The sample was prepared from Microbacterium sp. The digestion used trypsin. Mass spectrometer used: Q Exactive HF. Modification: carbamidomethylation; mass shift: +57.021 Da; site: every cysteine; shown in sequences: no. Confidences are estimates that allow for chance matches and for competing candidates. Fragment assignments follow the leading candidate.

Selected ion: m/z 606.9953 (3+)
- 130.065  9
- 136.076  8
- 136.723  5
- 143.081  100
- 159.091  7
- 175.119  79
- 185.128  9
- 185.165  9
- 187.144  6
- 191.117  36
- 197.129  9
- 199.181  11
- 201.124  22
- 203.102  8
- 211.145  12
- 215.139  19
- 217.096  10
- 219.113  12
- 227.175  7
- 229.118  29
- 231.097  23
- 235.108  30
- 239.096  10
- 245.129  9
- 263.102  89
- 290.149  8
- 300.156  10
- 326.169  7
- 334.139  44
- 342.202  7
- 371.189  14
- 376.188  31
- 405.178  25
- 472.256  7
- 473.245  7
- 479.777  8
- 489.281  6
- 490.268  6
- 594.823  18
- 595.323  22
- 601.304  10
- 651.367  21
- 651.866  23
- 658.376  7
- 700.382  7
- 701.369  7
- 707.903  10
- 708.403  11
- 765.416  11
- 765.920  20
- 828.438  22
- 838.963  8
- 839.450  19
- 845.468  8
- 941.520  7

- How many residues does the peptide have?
  The peptide has 17 residues.

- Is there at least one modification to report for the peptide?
  No.

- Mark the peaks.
  175.119	y1
489.281	y4
845.468	y8
479.777	y9++
594.823	y11++
651.367	y12++
707.903	y13++
765.416	y14++
838.963	y15++
143.081	b2
290.149	b3
405.178	b4
472.256	y4-NH3
601.304	y5-NH3
700.382	y6-NH3
828.438	y8-NH3
941.520	y9-NH3
300.156	int ELG
334.139	int AFD
342.202	int DLL
376.188	int FDL
595.323	y11++ isotope
651.866	y12++ isotope
708.403	y13++ isotope

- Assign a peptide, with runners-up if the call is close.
  AAFDLLTELGAVEASRR, firm, 99%

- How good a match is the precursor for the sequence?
  The deviation from the calculated m/z of 606.9951 is +0.3 ppm.

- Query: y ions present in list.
  y1, y4, y8, y9, y11, y12, y13, y14 and y15.

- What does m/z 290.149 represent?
  mz=290.149; ion=b3; description=the first 3 residues (AAF), charge 1+

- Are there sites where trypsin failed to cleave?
  Yes; the enzyme missed 1, after R16.